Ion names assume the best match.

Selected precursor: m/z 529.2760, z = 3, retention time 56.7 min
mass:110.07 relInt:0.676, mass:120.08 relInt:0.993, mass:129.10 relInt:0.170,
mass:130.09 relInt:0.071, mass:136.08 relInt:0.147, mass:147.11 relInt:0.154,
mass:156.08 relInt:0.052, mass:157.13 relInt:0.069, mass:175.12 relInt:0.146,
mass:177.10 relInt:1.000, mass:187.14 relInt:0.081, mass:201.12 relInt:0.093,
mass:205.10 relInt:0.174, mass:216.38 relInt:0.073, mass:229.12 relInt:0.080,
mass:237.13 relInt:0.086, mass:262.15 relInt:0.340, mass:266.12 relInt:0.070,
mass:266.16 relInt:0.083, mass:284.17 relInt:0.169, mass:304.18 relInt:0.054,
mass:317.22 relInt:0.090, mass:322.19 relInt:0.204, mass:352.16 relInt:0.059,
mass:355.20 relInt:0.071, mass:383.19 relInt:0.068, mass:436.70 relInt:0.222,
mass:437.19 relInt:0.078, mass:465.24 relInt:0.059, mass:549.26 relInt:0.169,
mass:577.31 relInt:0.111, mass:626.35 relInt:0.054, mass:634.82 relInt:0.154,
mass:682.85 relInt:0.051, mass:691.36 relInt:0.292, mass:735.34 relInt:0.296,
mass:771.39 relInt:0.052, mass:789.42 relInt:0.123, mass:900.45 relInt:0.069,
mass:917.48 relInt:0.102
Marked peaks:
- y1, 147.11
- y2, 284.17
- y6, 789.42
- y7, 917.48
- y9++, 577.31
- y10++, 634.82
- y11++, 691.36
- b2, 205.10
- y1-H2O, 129.10
- y1-NH3, 130.09
- y2-H2O, 266.16
- y7-NH3, 900.45
- y11-NH3++, 682.85
- a2, 177.10
- LD-CO internal, 201.12
- LD internal, 229.12
- VH internal, 237.13
- HQ internal, 266.12
- DVH internal, 352.16
- LDVH internal, 465.24
- imm(H), 110.07
- imm(F), 120.08
- imm(Y), 136.08
Suggested sequence: GFLDVHQYTLQHK
Confidence: secure
Mods: none
Formula: C73H108N20O20
Theoretical neutral mass: 1584.8049 Da
Precursor mass error: +0.8 ppm
Explained intensity: 70%
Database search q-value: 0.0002
Precursor neutral mass: 1584.806 Da

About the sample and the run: Digestion of the proteins employed trypsin. Fragment spectra were generated by HCD and measured on Q Exactive HF-X.